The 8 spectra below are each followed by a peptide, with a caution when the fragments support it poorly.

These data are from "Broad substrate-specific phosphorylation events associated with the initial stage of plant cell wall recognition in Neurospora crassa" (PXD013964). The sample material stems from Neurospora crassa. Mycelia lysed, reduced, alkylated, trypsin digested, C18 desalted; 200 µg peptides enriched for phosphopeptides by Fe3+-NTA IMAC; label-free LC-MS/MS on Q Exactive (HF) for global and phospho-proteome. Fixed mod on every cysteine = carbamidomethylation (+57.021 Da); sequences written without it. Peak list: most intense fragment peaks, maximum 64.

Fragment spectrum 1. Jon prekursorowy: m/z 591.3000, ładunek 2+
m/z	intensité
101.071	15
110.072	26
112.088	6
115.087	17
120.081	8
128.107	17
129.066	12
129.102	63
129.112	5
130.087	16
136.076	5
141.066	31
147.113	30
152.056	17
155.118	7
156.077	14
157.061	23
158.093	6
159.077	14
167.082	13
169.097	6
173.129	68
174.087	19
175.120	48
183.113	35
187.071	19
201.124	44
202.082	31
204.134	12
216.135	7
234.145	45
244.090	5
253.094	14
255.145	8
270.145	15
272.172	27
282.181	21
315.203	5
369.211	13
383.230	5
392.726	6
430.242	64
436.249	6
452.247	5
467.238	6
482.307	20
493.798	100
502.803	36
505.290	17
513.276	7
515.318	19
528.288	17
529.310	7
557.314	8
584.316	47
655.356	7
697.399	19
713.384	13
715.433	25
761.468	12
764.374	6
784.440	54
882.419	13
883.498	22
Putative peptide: VTVSIAT(+79.97)PSAR, probability 0.99
Annotation: 112.088 -> imm(R-NH3), 129.112 -> imm(R), 158.093 -> y1-NH3, 173.129 -> a2, 175.120 -> y1, 183.113 -> b2-H2O, 201.124 -> b2, 282.181 -> b3-H2O, 369.211 -> b4-H2O, 392.726 -> y8-H3PO4++, 430.242 -> y4, 482.307 -> b5-H2O, 513.276 -> y5-H3PO4, 584.316 -> y6-H3PO4, 697.399 -> y7-H3PO4, 784.440 -> y8-H3PO4, 882.419 -> y8, 883.498 -> y9-H3PO4

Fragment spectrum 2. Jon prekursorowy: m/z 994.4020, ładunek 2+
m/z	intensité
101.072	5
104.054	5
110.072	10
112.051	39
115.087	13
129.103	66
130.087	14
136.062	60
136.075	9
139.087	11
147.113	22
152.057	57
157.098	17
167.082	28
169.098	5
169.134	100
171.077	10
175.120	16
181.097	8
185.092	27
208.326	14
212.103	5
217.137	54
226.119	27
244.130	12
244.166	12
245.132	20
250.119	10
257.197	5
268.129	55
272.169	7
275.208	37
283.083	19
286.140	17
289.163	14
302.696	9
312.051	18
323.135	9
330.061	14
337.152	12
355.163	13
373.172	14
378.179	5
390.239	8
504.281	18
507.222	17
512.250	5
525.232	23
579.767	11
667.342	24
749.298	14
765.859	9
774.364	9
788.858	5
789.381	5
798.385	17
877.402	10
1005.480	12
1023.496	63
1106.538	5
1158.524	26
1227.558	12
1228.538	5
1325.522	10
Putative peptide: LMPS(+79.97)TSST(+79.97)PQMYNDKK, probability 0.30 / LMPSTSS(+79.97)T(+79.97)PQMYNDKK, probability 0.25 / LMPSTS(+79.97)ST(+79.97)PQMYNDKK, probability 0.15 / LMPST(+79.97)SST(+79.97)PQMYNDKK, probability 0.15
Annotation, assuming the first: 101.072 -> imm(Q), 104.054 -> imm(M), 129.103 -> y1-H2O, 130.087 -> y1-NH3, 136.075 -> imm(Y), 147.113 -> y1, 217.137 -> a2, 245.132 -> b2, 257.197 -> y2-H2O, 275.208 -> y2, 390.239 -> y3, 504.281 -> y4, 512.250 -> y8++, 667.342 -> y5, 749.298 -> internal-PQMYND, 798.385 -> y6, 1005.480 -> y8-H2O, 1023.496 -> y8, 1106.538 -> y9-H3PO4

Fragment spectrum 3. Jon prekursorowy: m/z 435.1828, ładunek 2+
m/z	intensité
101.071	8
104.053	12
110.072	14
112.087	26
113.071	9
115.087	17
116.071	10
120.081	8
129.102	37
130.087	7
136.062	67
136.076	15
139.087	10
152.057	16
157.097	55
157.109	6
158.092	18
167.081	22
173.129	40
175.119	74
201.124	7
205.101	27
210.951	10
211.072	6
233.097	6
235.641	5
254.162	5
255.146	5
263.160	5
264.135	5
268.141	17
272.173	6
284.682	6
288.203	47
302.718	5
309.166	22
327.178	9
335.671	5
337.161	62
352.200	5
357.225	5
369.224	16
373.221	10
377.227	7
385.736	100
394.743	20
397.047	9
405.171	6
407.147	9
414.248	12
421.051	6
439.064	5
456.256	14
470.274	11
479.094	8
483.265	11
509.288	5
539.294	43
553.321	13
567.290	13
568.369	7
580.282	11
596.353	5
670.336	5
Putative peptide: TMT(+79.97)SPPR, probability 0.90 / TMTS(+79.97)PPR, probability 0.05
Annotation, assuming the first: 104.053 -> imm(M), 112.087 -> imm(R-NH3), 157.109 -> y1-H2O, 158.092 -> y1-NH3, 175.119 -> y1, 205.101 -> a2, 233.097 -> b2, 254.162 -> y2-H2O, 255.146 -> y2-NH3, 272.173 -> y2, 335.671 -> y6-H3PO4++, 352.200 -> y3-NH3, 369.224 -> y3, 456.256 -> y4, 539.294 -> y5-H3PO4, 670.336 -> y6-H3PO4

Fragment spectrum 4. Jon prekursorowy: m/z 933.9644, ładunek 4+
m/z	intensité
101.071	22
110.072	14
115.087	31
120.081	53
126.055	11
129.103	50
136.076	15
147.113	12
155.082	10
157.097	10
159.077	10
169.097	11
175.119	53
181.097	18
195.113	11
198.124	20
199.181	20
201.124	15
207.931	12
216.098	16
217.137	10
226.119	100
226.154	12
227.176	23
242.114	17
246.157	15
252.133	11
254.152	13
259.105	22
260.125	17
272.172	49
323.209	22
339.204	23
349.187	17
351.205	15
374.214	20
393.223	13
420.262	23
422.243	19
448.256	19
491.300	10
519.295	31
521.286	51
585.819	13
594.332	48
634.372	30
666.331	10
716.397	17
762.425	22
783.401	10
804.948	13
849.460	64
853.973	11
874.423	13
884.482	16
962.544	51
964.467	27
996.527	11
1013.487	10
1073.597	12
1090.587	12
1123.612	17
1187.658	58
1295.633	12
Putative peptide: unidentified

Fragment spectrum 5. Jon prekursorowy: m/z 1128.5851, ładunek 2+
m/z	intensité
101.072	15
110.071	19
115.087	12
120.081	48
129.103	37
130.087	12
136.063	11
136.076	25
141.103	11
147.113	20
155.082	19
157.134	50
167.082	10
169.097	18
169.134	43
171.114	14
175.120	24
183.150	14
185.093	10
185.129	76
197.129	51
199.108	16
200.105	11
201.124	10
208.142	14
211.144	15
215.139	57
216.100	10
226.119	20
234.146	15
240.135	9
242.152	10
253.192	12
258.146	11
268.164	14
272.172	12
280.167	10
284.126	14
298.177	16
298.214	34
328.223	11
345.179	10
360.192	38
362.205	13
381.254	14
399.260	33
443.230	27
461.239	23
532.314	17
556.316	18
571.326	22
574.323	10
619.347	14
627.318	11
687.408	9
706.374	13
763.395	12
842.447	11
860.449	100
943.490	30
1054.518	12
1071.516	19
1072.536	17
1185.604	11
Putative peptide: not identified

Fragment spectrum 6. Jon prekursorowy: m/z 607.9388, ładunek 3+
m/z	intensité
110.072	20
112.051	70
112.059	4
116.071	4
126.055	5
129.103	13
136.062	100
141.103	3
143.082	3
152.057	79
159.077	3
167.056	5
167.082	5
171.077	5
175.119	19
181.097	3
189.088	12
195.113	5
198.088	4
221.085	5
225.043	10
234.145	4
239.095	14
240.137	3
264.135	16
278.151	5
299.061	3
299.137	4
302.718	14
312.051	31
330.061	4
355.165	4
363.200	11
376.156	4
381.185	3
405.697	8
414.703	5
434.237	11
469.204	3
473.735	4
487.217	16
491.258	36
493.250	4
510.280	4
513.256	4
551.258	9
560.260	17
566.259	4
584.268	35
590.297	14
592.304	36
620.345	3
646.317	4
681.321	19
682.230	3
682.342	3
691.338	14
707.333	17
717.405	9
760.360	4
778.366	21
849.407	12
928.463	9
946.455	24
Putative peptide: TSTNT(+79.97)PPPPAADTGASTR, probability 0.90 / TST(+79.97)NTPPPPAADTGASTR, probability 0.05
Annotation, assuming the first: 171.077 -> b2-H2O, 175.119 -> y1, 189.088 -> b2, 240.137 -> internal-PAA, 355.165 -> internal-PAAD, 363.200 -> y3, 434.237 -> y4, 473.735 -> y10++, 487.217 -> b5-H3PO4, 491.258 -> y5, 513.256 -> y11-H2O++, 584.268 -> b6-H3PO4, 592.304 -> y6, 681.321 -> b7-H3PO4, 707.333 -> y7, 760.360 -> y8-H2O, 778.366 -> y8, 849.407 -> y9, 928.463 -> y10-H2O, 946.455 -> y10

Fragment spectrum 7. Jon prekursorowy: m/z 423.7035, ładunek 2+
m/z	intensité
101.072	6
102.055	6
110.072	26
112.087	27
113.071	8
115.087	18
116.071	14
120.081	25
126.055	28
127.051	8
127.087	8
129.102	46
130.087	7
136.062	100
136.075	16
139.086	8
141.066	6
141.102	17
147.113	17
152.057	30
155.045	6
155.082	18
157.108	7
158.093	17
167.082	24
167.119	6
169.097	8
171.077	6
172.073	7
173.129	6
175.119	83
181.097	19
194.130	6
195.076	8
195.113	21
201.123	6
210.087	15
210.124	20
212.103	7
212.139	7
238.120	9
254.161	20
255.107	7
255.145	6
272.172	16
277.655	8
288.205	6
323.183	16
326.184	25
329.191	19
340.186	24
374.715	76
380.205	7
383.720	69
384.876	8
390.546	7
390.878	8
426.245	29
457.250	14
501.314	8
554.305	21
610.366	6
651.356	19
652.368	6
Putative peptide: RS(+79.97)PPGPR, probability 0.99
Annotation: 112.087 -> imm(R-NH3), 157.108 -> y1-H2O, 158.093 -> y1-NH3, 175.119 -> y1, 254.161 -> y2-H2O, 255.145 -> y2-NH3, 272.172 -> y2, 323.183 -> b3-H3PO4, 329.191 -> y3, 374.715 -> parent-H3PO4++, 426.245 -> y4

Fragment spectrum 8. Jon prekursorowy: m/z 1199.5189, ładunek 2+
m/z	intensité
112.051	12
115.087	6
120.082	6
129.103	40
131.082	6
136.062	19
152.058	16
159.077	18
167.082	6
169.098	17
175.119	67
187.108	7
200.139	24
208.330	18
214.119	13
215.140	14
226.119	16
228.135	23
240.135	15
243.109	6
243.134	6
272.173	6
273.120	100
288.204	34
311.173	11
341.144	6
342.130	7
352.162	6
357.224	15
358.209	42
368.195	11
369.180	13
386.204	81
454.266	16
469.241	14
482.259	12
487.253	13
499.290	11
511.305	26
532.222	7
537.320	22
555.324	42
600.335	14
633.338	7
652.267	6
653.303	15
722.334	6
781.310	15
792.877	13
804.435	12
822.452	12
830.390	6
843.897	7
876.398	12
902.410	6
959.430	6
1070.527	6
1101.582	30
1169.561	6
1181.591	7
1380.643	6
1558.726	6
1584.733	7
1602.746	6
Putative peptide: SANLITPQDSSHEPTS(+79.97)PTS(+79.97)LR, probability 0.90
Annotation: 131.082 -> a2, 159.077 -> b2, 175.119 -> y1, 200.139 -> internal-NL-CO, 215.140 -> internal-IT, 226.119 -> internal-PQ, 228.135 -> internal-NL, 273.120 -> b3, 288.204 -> y2, 341.144 -> internal-PQD, 357.224 -> y3-H3PO4, 358.209 -> a4, 368.195 -> b4-H2O, 369.180 -> b4-NH3, 386.204 -> b4, 482.259 -> b5-NH3, 499.290 -> b5, 555.324 -> y5-H3PO4, 600.335 -> b6, 652.267 -> internal-PQDSSH, 653.303 -> y5, 1380.643 -> b13